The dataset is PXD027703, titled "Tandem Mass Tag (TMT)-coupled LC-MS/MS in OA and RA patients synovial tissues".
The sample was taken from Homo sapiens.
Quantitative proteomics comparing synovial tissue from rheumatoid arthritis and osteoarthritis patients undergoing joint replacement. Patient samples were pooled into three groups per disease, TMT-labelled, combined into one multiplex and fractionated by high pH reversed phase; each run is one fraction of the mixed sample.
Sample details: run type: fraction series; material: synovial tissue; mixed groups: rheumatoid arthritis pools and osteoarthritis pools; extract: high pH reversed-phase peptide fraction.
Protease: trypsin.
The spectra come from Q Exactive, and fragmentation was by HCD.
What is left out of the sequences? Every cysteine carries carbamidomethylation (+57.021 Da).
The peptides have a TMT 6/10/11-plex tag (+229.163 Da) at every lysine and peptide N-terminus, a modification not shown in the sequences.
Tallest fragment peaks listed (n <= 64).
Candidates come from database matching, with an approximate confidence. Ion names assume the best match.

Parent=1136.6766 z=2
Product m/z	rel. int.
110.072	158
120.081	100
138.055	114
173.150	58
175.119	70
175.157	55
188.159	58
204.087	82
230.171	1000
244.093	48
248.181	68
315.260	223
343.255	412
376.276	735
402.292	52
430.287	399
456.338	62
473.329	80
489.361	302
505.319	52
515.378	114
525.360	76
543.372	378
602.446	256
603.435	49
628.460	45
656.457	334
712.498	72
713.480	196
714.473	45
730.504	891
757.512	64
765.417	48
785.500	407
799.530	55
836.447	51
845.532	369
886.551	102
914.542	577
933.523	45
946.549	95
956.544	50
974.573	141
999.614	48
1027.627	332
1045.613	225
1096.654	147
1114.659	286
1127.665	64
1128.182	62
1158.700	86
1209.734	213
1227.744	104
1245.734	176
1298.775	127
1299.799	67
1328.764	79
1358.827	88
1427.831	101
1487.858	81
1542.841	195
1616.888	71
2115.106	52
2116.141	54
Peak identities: 230.171 is intact tag | 730.504 is y4 | 376.276 is y1 | 914.542 is b6 | 343.255 is b1 | 785.500 is b5 | 430.287 is b2 | 543.372 is b3 | 845.532 is y5 | 656.457 is b4 | 1027.627 is b7 | 489.361 is y2 | 1114.659 is b8 | 602.446 is y3 | 1045.613 is y7 | 315.260 is a1 | 1209.734 is b9-H2O | 713.480 is y4-NH3 | 1542.841 is b12 | 1245.734 is y9 | 1096.654 is b8-H2O | 974.573 is y6 | 1298.775 is b10 | 515.378 is a3 | 1227.744 is b9 | 886.551 is a6 | 1427.831 is b11 | 1158.700 is y8 | 1487.858 is y11 | 525.360 is b3-H2O | 712.498 is y4-H2O | 1616.888 is y12 | 1127.665 is precursor-H2O++ | 402.292 is a2 | 244.093 is internal-N[Deamidated]Q | 628.460 is a4
Call: LSLLEELSLAEN[Deamidated]QLLK 99%
Modifications: deamidation on N12
Intensity explained: 83%
Backbone bonds with an ion: 15 of 15
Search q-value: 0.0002
From protein: Mimecan (OGN, P20774)
Protein positions: 166-181
Protein's organism: Homo sapiens
Measured neutral mass: 2271.339 Da
Order not fixed by the main ion series: none